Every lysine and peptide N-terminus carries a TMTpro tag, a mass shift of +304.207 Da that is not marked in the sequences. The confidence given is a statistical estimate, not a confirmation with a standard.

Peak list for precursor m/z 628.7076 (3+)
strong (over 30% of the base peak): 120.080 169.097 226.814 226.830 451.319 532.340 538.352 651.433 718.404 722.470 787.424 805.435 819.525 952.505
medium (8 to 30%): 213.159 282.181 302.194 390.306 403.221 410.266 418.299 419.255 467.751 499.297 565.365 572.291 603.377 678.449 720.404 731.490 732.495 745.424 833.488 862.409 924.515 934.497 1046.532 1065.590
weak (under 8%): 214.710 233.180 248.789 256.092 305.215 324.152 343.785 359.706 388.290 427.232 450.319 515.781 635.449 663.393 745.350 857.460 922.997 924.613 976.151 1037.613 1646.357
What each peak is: 451.319 = y1; 538.352 = y2; 651.433 = y3; 722.470 = y4; 819.525 = y5; 410.266 = y5^2; 419.255 = b1; 532.340 = b2; 603.377 = b3; 718.404 = b4; 805.435 = b5; 952.505 = b6; 1065.590 = b7; 787.424 = b5-H2O; 934.497 = b6-H2O; 924.515 = a6; 169.097 = int PA; 282.181 = int LPA; 120.080 = imm(F); 305.215 = whole tag
Best hit: NIADSFLPALSK
Chance of being right: 0.99
Modified residues: only the fixed ones
Chemical formula: C74[13C]14H144N16[15N]4O24
Mass error: -0.2 ppm
Intensity explained: 68%
Backbone bonds with an ion: 11 of 11
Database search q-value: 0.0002
Order not fixed by the main ion series: none

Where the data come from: Peptides were produced with trypsin as the protease. The mass spectrometer used for acquisition was Orbitrap Fusion Lumos.